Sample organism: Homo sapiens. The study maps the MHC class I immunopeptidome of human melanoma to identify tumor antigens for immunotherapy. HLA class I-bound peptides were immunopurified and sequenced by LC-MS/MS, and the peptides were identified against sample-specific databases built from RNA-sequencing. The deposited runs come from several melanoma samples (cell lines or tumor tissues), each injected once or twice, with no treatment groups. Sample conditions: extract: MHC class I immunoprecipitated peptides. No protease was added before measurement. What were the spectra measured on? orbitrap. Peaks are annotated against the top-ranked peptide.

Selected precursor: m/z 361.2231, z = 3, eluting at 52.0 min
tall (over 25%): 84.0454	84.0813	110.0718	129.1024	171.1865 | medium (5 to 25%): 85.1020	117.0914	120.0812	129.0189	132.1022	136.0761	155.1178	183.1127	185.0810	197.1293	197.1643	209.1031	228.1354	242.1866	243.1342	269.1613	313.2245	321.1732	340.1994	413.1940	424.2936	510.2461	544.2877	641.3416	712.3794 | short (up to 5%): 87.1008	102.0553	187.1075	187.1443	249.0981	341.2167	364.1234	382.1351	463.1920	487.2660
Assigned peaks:
84.0813  Imm-K-NH3
110.0718  Imm-H
120.0812  Imm-F
132.1022  y1
242.1866  b2
269.1613  y2
313.2245  int(IKA)
321.1732  y6^2
340.1994  y3
413.1940  int(GFAH)
424.2936  b4-NH3
487.2660  y4
510.2461  int(PGFAH)
544.2877  y5
641.3416  y6
712.3794  y7
Sequence: KIKAPGFAHL
Confidence: almost certain, 99%
Runners-up: none close
Modifications: none
Elemental formula: C52H84N14O11
Monoisotopic mass: 1080.6444 Da
Mass error: +2.8 ppm
Intensity explained: 49%
Order taken from the database: K1-I2